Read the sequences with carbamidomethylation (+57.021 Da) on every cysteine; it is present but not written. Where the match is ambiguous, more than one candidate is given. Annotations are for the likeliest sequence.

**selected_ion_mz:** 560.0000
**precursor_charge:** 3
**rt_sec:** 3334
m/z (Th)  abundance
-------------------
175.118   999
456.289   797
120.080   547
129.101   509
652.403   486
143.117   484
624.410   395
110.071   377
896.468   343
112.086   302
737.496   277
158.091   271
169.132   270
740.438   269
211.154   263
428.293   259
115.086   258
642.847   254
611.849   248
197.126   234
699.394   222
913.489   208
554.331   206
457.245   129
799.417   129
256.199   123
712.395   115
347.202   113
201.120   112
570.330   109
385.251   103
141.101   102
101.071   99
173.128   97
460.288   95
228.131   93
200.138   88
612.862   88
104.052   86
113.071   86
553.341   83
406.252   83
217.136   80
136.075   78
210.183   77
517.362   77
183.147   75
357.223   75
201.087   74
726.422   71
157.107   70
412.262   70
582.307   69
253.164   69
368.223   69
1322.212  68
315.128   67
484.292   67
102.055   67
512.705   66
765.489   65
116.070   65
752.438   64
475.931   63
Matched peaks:
- 104.052: imm M
- 112.086: imm R-NH3
- 120.080: b2-NH3^2
- 157.107: y1-H2O
- 158.091: y1-NH3
- 169.132: int VP-CO
- 173.128: int VT-CO
- 175.118: y1
- 197.126: int VP
- 201.120: int VT
- 357.223: b3
- 368.223: y3-NH3
- 385.251: y3
- 428.293: a4
- 456.289: b4
- 457.245: y8^2
- 553.341: b5
- 554.331: precursor-NH3^3
- 611.849: y11^2
- 624.410: a6
- 652.403: b6
- 712.395: y6-NH3
- 737.496: a7
- 752.438: b14^2
- 765.489: b7
- 799.417: y7-NH3
- 896.468: y8-NH3
- 913.489: y8
Top candidate: RVTVPVLPSGMRPLR, 99%
Modifications: none
Calculated monoisotopic mass: 1676.9872 Da
Bonds covered: 7 of 14
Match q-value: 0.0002
Stretches of unproven order: R1-T3, P8-R12, P13-L14

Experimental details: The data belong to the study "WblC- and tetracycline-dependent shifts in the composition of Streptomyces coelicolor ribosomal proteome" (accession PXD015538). Sample organism: Streptomyces coelicolor A3(2). Sample details: strain: A3(2); material: 70S ribosome fraction; genotype: wild type; treatment: untreated. Peptides were produced with trypsin as the protease. Note that the data were acquired on Q Exactive with HCD fragmentation.